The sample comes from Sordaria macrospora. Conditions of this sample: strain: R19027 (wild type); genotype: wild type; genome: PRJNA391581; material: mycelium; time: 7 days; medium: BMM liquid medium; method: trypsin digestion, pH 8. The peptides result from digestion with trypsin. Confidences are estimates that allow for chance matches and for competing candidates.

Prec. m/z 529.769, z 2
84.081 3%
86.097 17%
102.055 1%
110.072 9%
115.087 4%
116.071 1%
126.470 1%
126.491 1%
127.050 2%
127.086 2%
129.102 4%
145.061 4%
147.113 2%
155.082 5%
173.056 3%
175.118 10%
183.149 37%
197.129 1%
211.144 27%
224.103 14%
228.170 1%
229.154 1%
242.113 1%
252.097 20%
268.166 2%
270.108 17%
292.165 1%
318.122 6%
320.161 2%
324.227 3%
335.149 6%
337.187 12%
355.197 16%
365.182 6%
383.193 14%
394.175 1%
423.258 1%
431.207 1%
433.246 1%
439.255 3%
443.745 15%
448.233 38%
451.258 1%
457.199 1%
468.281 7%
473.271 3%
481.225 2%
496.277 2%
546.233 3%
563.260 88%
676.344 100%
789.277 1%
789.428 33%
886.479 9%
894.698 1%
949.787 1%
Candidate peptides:
  N[Deamidated]GPLIDLC[Carbamidomethyl]R | 0.99
PTMs: deamidation on N1 and carbamidomethylation on C8
Formula: C44H75N13O15S
Monoisotopic mass: 1057.5226 Da
Explained intensity: 87%
Bonds covered: 7 of 8
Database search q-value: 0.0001
Protein: threonine--tRNA ligase (SMACR_03505, A0A8S8ZFC1)
Residues: 253-261
Measured neutral mass: 1057.523 Da
Residues the ladder does not order: N1-G2
Assigned peaks:
mz,ion
175.118,y1
335.149,y2
448.233,y3
563.260,y4
676.344,y5
789.428,y6
886.479,y7
443.745,y7²⁺
173.056,b2
270.108,b3
383.193,b4
496.277,b5
318.122,y2-NH3
431.207,y3-NH3
546.233,y4-NH3
252.097,b3-H2O
365.182,b4-H2O
145.061,a2
242.113,a3
355.197,a4
468.281,a5
127.086,int. GP-CO
155.082,int. GP
183.149,int. PL-CO
211.144,int. PL
268.166,int. GPL
324.227,int. PLI
439.255,int. PLID
86.097,Imm-L/I